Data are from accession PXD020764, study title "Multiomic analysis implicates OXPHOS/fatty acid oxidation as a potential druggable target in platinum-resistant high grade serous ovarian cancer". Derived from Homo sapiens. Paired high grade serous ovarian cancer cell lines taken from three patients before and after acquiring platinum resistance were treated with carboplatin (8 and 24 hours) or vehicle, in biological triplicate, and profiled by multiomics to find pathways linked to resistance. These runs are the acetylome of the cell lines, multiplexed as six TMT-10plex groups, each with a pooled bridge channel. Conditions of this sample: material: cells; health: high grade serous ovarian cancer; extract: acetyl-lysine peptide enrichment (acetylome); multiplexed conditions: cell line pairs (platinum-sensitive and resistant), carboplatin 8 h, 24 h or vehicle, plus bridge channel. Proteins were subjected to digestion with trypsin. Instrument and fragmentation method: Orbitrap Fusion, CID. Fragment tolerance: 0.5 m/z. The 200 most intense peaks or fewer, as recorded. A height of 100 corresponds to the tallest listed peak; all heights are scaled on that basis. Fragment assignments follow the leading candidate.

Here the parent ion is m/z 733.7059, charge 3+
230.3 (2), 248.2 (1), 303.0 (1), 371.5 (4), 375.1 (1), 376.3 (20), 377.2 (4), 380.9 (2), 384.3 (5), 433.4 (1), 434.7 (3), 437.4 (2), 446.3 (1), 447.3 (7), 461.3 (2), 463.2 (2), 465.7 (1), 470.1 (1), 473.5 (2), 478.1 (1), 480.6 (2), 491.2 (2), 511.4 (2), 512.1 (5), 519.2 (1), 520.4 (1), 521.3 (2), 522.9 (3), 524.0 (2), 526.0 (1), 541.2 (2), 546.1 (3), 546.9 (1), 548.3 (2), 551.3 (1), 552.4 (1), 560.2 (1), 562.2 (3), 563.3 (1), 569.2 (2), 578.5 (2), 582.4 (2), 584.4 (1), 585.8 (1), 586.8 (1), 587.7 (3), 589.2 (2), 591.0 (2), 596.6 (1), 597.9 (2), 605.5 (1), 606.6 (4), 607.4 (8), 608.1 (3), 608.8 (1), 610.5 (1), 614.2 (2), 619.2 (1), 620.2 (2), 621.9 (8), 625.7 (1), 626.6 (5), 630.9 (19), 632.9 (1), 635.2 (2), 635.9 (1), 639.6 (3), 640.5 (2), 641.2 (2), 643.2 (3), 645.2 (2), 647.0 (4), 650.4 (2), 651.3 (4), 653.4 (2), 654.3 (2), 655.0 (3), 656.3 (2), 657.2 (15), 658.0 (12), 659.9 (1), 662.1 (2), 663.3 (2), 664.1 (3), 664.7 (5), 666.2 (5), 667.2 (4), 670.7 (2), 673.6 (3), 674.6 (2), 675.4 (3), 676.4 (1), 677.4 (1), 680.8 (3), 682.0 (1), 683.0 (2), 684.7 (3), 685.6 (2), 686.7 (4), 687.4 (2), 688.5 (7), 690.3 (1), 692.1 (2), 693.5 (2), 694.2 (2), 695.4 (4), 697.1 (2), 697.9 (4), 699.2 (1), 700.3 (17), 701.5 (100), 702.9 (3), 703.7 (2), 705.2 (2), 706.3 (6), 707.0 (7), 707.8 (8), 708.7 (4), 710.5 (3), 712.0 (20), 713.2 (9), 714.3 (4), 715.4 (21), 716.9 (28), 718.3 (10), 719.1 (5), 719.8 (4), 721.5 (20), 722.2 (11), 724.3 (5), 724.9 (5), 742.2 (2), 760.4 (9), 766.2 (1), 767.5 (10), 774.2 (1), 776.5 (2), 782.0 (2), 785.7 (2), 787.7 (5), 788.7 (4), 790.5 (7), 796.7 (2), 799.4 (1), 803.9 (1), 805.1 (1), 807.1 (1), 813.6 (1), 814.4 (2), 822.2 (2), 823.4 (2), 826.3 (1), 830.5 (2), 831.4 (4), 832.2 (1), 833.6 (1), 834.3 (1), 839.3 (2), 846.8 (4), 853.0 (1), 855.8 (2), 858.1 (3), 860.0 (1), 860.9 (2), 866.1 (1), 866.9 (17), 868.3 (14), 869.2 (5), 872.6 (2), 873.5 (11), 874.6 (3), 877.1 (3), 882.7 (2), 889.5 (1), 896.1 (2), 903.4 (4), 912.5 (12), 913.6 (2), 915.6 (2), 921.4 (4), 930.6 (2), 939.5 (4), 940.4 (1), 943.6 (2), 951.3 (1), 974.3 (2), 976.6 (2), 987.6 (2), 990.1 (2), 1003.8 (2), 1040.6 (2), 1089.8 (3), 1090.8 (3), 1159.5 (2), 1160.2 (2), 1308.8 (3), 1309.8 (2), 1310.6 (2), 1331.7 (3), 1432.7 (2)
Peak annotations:
y1 +K(+229.16): 376.3
y3 +C(+57.02)A: 607.4
y4 +C(+57.02): 767.5
y6 +AT: 939.5
y7 +T: 1040.6
b5: 760.4
b6 +I: 873.5
b7 +G: 930.6
b8 +G: 987.6
b11^2 +GDT: 630.9
b12 +A: 1331.7
b13^2 +T: 716.9
y6-18: 921.4
b12-18^2: 657.2
b7-18 or b16^2: 912.5
y1+i: 377.2
b6+i: 874.6
y6+i: 940.4
Possible identities: {"(+229.16)-GC(+57.02)ITVIGGGDTATC(+57.02)C(+57.02)AK(+229.16)": "firm"}
Monoisotopic mass: 2198.0899 Da
Share of listed intensity explained: 19%
Organism: Homo sapiens
Observed mass: 2198.096 Da